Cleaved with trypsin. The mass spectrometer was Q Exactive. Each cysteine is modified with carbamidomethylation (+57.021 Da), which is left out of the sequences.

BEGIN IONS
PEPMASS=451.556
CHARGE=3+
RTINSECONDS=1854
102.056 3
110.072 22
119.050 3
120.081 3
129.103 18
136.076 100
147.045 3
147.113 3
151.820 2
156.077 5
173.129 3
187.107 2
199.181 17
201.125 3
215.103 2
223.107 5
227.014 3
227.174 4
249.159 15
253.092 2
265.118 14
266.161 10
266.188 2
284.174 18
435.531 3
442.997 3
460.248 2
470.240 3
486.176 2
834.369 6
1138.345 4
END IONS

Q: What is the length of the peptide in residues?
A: Number of residues: 11.

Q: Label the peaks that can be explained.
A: 102.056 (imm. E) | 110.072 (imm. H) | 129.103 (y1-H2O+) | 136.076 (imm. Y) | 147.113 (y1+) | 199.181 (a2+) | 227.174 (b2+) | 253.092 (internal DH) | 266.161 (y2-H2O+) | 284.174 (y2+) | 470.240 (y4+) | 834.369 (y7+)

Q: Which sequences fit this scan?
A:
  ILYESYNADHK (confident)

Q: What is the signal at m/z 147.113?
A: The ion observed at m/z 147.113 is y1+. It represents the last residue (K), charge 1+.

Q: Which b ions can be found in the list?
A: b2.

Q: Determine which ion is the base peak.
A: The signal at m/z 136.076 corresponds to imm. Y, namely the immonium ion of tyrosine.

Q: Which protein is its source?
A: Uncharacterized protein (HMPREF9195_00637, A0AA87NS27, Treponema medium), residues 174 to 184.